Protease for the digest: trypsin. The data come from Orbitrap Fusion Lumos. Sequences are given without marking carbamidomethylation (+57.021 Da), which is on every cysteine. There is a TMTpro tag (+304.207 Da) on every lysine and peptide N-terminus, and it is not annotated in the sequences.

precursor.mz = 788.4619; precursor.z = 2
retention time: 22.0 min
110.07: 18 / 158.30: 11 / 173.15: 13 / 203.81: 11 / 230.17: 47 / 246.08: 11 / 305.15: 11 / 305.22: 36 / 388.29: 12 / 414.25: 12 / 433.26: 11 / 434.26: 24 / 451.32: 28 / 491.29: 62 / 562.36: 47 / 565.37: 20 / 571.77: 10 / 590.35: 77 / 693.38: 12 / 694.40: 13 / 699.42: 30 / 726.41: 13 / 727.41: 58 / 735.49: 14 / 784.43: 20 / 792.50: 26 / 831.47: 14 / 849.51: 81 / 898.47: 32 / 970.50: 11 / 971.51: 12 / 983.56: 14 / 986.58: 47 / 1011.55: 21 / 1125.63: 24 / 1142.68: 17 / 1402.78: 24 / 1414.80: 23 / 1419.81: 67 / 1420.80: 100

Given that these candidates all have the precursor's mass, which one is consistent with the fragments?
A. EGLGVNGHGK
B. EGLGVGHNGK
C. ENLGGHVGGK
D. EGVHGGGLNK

Final answer: D, EGVHGGGLNK. b and y ions matched to peaks: 4 for A, 4 for B, 5 for C and 13 for D.

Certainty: very high
Matched peaks:
ion	m/z
H immonium	110.07
whole tag	305.22
b1	434.26
y1	451.32
b2	491.29
a3	562.36
y2	565.37
b3	590.35
a4	699.42
b4	727.41
y4	735.49
b5	784.43
y5	792.50
y6	849.51
b7	898.47
a8	983.56
y7	986.58
b8	1011.55
y9-NH3	1125.63
y9	1142.68